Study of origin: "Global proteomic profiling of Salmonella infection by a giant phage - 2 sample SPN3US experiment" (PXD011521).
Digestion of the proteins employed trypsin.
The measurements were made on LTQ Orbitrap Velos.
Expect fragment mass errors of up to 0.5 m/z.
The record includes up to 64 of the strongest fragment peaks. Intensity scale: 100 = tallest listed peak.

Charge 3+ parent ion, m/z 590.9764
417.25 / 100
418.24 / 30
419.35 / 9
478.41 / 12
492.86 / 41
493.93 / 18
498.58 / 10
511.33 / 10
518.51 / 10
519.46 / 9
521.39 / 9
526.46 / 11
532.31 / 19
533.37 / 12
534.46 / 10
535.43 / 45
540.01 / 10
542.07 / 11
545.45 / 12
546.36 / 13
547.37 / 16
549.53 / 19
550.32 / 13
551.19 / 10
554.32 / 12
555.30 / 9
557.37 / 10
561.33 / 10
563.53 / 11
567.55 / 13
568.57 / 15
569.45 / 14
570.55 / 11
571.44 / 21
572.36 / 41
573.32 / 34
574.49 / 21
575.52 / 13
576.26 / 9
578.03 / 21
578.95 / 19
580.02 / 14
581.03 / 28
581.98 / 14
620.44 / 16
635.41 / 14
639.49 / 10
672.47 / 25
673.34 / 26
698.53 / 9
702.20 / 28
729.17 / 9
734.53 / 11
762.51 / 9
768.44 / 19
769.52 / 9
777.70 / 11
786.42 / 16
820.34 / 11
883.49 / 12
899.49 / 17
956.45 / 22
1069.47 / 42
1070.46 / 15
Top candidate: LLGDNTDGIGLLGDLER [almost certain]
Modified residues: none | Chemical formula: C75H127N21O28 | Mass error: -4.8 ppm | Intensity explained: 29% | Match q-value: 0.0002 | Observed mass: 1769.907 Da | Order not fixed by the main ion series: L1-G8, L12-G13, E16-R17
Annotation:
417.25 / 100 = y3
418.24 / 30 = y3 M+1
419.35 / 9 = ?
478.41 / 12 = ?
492.86 / 41 = ?
493.93 / 18 = ?
498.58 / 10 = ?
511.33 / 10 = ?
518.51 / 10 = ?
519.46 / 9 = ?
521.39 / 9 = ?
526.46 / 11 = ?
532.31 / 19 = y4
533.37 / 12 = ?
534.46 / 10 = ?
535.43 / 45 = b11^2+
540.01 / 10 = ?
542.07 / 11 = ?
545.45 / 12 = ?
546.36 / 13 = ?
547.37 / 16 = ?
549.53 / 19 = ?
550.32 / 13 = ?
551.19 / 10 = ?
554.32 / 12 = ?
555.30 / 9 = ?
557.37 / 10 = ?
561.33 / 10 = ?
563.53 / 11 = ?
567.55 / 13 = ?
568.57 / 15 = ?
569.45 / 14 = ?
570.55 / 11 = ?
571.44 / 21 = ?
572.36 / 41 = ?
573.32 / 34 = ?
574.49 / 21 = ?
575.52 / 13 = ?
576.26 / 9 = ?
578.03 / 21 = ?
578.95 / 19 = ?
580.02 / 14 = ?
581.03 / 28 = ?
581.98 / 14 = ?
620.44 / 16 = b13^2+
635.41 / 14 = ?
639.49 / 10 = ?
672.47 / 25 = ?
673.34 / 26 = ?
698.53 / 9 = ?
702.20 / 28 = ?
729.17 / 9 = ?
734.53 / 11 = b15^2+
762.51 / 9 = ?
768.44 / 19 = ?
769.52 / 9 = ?
777.70 / 11 = ?
786.42 / 16 = b8
820.34 / 11 = ?
883.49 / 12 = ?
899.49 / 17 = b9
956.45 / 22 = b10
1069.47 / 42 = b11
1070.46 / 15 = b11 M+1